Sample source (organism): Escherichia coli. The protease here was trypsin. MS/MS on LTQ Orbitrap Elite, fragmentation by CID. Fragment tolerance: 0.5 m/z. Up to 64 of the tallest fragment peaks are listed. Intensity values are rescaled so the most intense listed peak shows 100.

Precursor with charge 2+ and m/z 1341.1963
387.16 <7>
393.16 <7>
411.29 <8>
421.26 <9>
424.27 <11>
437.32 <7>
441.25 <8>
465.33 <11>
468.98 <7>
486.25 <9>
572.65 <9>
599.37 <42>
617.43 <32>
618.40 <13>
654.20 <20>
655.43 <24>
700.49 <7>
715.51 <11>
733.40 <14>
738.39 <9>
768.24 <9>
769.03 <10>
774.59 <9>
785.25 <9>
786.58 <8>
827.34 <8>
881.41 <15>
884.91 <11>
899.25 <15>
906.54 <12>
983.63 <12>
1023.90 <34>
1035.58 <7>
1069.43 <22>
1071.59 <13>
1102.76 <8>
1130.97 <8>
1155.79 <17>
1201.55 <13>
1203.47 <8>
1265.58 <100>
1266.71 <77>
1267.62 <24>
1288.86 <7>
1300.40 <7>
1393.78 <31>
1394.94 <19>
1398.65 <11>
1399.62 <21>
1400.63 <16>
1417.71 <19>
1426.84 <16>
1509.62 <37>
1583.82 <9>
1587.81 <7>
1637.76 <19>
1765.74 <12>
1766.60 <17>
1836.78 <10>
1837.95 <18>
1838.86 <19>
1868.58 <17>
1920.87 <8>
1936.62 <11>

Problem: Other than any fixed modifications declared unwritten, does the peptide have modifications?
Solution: The answer is no.

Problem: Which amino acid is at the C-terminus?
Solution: Lysine, symbol K.

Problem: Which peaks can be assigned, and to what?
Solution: 411.29 -> y3; 421.26 -> b4; 617.43 -> b6-H2O; 618.40 -> b6-H2O M+1; 655.43 -> y5; 768.24 -> y6; 827.34 -> b8-H2O; 881.41 -> y7; 1023.90 -> y19^2; 1069.43 -> y9; 1130.97 -> y21^2; 1265.58 -> y11; 1266.71 -> y11 M+1; 1288.86 -> b12; 1393.78 -> y13; 1394.94 -> y13 M+1; 1398.65 -> b14-H2O; 1399.62 -> b14-NH3; 1400.63 -> b14-NH3 M+1; 1637.76 -> y15; 1765.74 -> y16; 1836.78 -> y17

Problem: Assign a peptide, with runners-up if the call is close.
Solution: GYSLTIPIAQEDGAPVSTILDETYK - 99%